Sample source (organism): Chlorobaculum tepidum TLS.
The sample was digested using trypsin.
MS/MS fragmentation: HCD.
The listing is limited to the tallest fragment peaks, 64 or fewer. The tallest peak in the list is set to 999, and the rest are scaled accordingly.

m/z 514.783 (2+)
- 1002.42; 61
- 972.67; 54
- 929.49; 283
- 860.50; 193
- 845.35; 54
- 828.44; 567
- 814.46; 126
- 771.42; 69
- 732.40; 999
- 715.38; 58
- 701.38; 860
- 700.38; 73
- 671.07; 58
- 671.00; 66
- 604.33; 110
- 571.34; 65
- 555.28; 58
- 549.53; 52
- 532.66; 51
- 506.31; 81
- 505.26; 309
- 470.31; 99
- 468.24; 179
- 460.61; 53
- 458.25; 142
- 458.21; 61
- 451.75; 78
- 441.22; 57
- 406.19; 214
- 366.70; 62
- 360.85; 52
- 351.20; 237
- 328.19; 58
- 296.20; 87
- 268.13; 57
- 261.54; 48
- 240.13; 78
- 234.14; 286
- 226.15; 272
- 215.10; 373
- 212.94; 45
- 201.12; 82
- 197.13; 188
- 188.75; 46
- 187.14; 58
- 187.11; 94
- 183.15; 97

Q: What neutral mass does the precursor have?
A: (m/z − 1.00728) × 2 = 1027.551 Da.

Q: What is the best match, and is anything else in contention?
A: {"VDLPVVGDSK": "very strong"}

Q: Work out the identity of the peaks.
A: y2 234.14, y4 406.19, y5 505.26, y6 604.33, y7 701.38, y7²⁺ 351.20, y8 814.46, y9 929.49, b2 215.10, b3 328.19, a2 187.11, int PV 197.13, int PVV 296.20, int PVVGD 468.24, int PVVGDS 555.28
Looks chimeric with: VTGAEIPWR/2 at m/z 514.78, with b2 201.12, y3 458.25, y5 700.38, y6 771.42, y7 828.44